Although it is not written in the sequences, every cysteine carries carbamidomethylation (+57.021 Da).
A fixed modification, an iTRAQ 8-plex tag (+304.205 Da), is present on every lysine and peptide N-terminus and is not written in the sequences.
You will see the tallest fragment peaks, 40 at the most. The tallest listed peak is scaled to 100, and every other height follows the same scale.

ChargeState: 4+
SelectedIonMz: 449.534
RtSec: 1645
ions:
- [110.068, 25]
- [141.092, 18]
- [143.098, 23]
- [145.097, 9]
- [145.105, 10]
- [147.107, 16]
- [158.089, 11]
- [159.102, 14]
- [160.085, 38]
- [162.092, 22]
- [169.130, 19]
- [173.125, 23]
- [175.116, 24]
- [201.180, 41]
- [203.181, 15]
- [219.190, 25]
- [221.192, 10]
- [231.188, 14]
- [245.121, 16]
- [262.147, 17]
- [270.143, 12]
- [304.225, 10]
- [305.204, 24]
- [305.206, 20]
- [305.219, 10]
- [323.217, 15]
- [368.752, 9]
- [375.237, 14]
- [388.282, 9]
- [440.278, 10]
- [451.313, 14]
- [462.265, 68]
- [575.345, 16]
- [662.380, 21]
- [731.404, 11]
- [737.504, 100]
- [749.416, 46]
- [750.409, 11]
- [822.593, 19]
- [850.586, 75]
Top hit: KLPVSSLSISR
Probability: 99%
Theoretical neutral mass: 1794.1188 Da; Intensity explained: 48%; Bond coverage: 9 of 10; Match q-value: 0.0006; Protein match: Small ribosomal subunit protein mS27 (Mrps27, Q8BK72); Species: Mus musculus; Measured neutral mass: 1794.107 Da
Peak annotations: 175.116 y1 | 262.147 y2 | 375.237 y3 | 462.265 y4 | 575.345 y5 | 662.380 y6 | 749.416 y7 | 737.504 b1 | 850.586 b2 | 158.089 y1-17 | 245.121 y2-17 | 731.404 y7-18 | 822.593 a2

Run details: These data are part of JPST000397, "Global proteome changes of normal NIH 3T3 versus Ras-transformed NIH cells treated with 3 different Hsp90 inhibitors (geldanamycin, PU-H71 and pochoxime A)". The sample was obtained from Mus musculus. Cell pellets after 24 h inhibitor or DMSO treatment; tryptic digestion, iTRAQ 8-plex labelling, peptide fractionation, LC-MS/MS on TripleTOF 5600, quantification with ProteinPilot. Recorded for this sample: material: cultured fibroblast cells; time: 24 h treatment; medium: DMEM with 10% fetal bovine serum; mixed in run: normal NIH-3T3 and Ras-transformed NIH-3T3 cells treated with vehicle (DMSO), geldanamycin, PU-H71 or pochoxime A. Protein cleavage by trypsin. The mass spectrometer was TripleTOF 5600.